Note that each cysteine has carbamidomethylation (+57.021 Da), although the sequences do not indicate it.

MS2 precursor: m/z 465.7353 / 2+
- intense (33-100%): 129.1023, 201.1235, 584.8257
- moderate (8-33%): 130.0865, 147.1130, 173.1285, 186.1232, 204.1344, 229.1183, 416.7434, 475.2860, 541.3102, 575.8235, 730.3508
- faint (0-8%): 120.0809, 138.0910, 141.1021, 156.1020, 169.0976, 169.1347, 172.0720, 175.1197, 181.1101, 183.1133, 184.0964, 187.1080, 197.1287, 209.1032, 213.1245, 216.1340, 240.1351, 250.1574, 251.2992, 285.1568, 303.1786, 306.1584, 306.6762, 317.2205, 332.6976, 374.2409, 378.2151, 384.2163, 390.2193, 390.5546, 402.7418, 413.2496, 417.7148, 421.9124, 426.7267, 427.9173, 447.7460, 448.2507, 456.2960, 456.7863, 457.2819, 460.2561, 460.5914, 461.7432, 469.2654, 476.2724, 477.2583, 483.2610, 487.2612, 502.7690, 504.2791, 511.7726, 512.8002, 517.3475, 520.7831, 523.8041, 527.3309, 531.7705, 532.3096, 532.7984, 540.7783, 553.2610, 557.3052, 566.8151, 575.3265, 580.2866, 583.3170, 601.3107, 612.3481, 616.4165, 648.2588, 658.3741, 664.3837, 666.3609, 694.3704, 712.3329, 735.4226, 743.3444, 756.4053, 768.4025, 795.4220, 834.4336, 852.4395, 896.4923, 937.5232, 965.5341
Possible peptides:
1. TVENPSQR 0.95
Mods: none | Precursor neutral mass: 929.456 Da | Residues whose order the peaks leave open: T1-V2, P5-S6
Identified fragments: b2 201.1235, a2 173.1285, y6 730.3508, y4 487.2612, b2-H2O 183.1133, y1 175.1197, y5 601.3107, y2 303.1786, y6-H2O 712.3329

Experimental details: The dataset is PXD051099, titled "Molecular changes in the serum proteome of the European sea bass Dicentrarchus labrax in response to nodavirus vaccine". The origin of the sample is Dicentrarchus labrax. Recorded for this sample: material: blood serum. The protease used was trypsin. Tandem mass spectra were obtained on Orbitrap Exploris 480.